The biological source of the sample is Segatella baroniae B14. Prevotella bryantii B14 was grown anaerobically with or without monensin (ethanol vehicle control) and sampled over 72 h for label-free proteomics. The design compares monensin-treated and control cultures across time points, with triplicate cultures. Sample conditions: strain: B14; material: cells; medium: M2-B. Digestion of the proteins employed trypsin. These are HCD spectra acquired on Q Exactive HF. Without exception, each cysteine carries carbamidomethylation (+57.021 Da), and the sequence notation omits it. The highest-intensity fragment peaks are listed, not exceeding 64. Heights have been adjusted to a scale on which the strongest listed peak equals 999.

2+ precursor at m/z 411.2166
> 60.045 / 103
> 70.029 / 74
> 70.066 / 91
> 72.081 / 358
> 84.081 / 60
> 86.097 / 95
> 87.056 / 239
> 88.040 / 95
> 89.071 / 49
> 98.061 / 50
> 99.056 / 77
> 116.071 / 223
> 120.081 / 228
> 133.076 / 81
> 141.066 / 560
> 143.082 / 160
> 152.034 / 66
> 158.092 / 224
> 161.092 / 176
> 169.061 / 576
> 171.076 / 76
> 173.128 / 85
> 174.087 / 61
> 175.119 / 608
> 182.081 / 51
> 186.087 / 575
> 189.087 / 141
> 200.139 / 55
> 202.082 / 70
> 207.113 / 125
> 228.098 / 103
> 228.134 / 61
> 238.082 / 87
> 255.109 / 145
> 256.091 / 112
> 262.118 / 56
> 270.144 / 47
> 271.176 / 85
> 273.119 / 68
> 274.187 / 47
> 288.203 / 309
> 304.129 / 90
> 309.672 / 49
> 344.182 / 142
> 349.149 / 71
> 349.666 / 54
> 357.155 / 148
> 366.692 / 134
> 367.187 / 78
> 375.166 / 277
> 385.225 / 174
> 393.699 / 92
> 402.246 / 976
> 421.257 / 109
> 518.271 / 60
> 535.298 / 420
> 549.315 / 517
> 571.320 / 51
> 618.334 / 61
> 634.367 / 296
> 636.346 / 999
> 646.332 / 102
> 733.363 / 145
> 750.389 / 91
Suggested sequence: ANSFNLR
Conf.: confident, 99%
PTMs: none
Elemental formula: C35H56N12O11
Precursor error: -0.6 ppm
Explained intensity: 58%
Backbone bonds with an ion: 6 of 6
Source protein: OprO/OprP family protein (PBR_2217, D8DWY9)
Position in protein: 50-56
Protein's organism: Segatella baroniae
Order not fixed by the main ion series: none
Annotated peaks:
- 60.045: immonium S
- 86.097: immonium L/I
- 87.056: immonium N
- 120.081: immonium F
- 158.092: a2
- 169.061: b2-NH3
- 174.087: int(NS-CO)
- 175.119: y1
- 186.087: b2
- 200.139: int(NL-CO)
- 202.082: int(NS)
- 228.134: int(NL)
- 255.109: b3-H2O
- 256.091: b3-NH3
- 262.118: int(FN)
- 271.176: y2-NH3
- 273.119: b3
- 288.203: y2
- 309.672: y5-H2O(2+)
- 349.149: int(NSF)
- 366.692: y6-H2O(2+)
- 367.187: y6-NH3(2+)
- 402.246: y3
- 549.315: y4
- 618.334: y5-H2O
- 636.346: y5
- 733.363: y6-NH3
- 750.389: y6